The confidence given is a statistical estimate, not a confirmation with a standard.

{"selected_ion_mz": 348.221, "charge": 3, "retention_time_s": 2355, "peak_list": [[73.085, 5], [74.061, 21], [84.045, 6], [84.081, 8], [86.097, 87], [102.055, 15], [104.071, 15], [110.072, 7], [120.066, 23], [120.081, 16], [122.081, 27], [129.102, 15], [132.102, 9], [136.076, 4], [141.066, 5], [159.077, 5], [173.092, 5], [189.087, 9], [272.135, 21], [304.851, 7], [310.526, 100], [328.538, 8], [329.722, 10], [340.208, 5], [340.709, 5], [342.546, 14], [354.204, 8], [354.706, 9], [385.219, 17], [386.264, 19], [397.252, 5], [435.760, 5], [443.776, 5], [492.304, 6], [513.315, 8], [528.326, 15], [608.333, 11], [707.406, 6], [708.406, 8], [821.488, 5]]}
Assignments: 74.061 is imm. T | 86.097 is imm. L/I | 132.102 is y1 | 272.135 is b2 | 329.722 is y5(2+) | 342.546 is p-17(3+) | 385.219 is b3 | 386.264 is y6(2+) | 443.776 is y7(2+) | 528.326 is y4-17
Top hit: RDLLTRRL
Match confidence: firm, 98%
Also possible: none found
Mods: none
Formula: C44H83N17O12
Taxon: Homo sapiens
Observed mass: 1041.641 Da
Stretches of unproven order: L4-R7

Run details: Sampled organism(s): Homo sapiens. The sample: strain: HMy2.C1R transfected with HLA-B*40:02; material: B lymphoblastoid cells; extract: HLA class I-bound peptides (W6/32 immunoaffinity, acid elution). The peptides were measured without protease digestion. The fragmentation method was HCD, and the measurements were made on Q Exactive.